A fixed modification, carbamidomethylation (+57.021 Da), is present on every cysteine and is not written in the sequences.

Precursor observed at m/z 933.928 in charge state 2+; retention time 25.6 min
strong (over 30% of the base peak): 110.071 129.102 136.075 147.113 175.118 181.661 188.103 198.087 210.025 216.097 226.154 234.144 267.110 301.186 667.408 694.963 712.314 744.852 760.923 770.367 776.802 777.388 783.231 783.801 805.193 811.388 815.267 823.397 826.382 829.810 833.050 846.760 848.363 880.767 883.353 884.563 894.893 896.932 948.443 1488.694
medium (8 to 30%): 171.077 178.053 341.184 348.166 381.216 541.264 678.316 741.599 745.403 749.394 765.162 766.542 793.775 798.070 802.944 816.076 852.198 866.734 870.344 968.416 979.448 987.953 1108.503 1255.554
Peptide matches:
1. NTYPKDEAHVSDEFSK 99%
Elemental formula: C81H119N21O30
Calculated monoisotopic mass: 1865.8432 Da
Explained intensity: 37%
Backbone bonds with an ion: 8 of 15
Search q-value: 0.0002
Protein: Reticulon-4 (Rtn4, Q99P72)
Residues: 895-910
Neutral mass: 1865.841 Da
Order not shown by the fragments: N1-T2, P4-A8, S11-E13
Fragment assignments: 147.113: y1, 234.144: y2, 381.216: y3, 712.314: y6, 811.388: y7, 948.443: y8, 1488.694: y13, 744.852: y13(2+), 826.382: y14(2+), 216.097: b2, 129.102: y1-H2O, 198.087: b2-H2O, 188.103: a2, 341.184: int(PKD), 541.264: int(PKDEA), 678.316: int(PKDEAH), 110.071: imm. H, 136.075: imm. Y

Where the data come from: Sample from Mus musculus. Recorded for this sample: material: keratinocytes; genotype: Cre-inducible TurboID-MAP3K1 transgenic. Digestion enzyme: trypsin. Note that the data were acquired on Orbitrap Eclipse with HCD fragmentation.